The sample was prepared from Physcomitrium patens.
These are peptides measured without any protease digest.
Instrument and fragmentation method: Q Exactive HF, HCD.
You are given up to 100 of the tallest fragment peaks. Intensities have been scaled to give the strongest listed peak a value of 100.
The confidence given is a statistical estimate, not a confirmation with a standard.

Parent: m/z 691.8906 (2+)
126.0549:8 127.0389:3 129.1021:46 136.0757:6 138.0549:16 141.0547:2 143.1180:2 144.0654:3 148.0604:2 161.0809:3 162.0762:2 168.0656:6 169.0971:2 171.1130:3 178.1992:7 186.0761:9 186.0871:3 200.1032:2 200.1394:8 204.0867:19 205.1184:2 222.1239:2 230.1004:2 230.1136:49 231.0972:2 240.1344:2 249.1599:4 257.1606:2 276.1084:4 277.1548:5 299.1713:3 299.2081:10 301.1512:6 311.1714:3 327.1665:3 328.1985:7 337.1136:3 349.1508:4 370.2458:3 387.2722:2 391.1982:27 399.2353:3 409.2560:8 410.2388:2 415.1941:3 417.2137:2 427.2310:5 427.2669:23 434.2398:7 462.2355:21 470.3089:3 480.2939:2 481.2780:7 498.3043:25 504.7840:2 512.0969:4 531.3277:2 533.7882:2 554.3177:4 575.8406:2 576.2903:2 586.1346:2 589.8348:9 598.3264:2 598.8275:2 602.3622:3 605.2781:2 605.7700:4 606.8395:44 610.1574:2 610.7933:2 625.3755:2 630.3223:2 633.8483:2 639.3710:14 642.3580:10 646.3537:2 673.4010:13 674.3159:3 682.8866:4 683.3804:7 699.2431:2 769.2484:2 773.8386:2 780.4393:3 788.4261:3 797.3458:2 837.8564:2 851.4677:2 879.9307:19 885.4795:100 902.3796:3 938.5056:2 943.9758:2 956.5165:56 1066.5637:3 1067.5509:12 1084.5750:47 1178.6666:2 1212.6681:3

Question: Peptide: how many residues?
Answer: It has 14 residues.

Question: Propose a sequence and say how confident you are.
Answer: VAKQAPDAARGLVS, 99%

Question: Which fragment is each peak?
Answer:
- a2, 143.1180
- internal AP, 169.0971
- b2, 171.1130
- internal QA, 200.1032
- internal AK, 200.1394
- y2, 205.1184
- internal KQ, 257.1606
- b3, 299.2081
- y7-H2O++, 328.1985
- internal AKQA, 399.2353
- b4-H2O, 409.2560
- b4-NH3, 410.2388
- b4, 427.2669
- y9-H2O++, 434.2398
- a5, 470.3089
- b5-H2O, 480.2939
- b5-NH3, 481.2780
- b5, 498.3043
- b10++, 504.7840
- y5, 531.3277
- y11-H2O++, 533.7882
- b12++, 589.8348
- y12-NH3++, 598.3264
- y6, 602.3622
- y12++, 606.8395
- y13-NH3++, 633.8483
- b13++, 639.3710
- y13++, 642.3580
- y7, 673.4010
- prec-H2O++, 682.8866
- prec-NH3++, 683.3804
- y8, 788.4261
- y9, 885.4795
- y10-H2O, 938.5056
- y10, 956.5165
- y11-H2O, 1066.5637
- y11-NH3, 1067.5509
- y11, 1084.5750
- b12, 1178.6666
- y12, 1212.6681

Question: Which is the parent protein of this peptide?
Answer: Small rubber particle protein (LOC112295985, A9TKW3), residues 103 to 116.

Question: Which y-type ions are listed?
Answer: y2, y5, y6, y7, y8, y9, y10, y11, y12 and y13.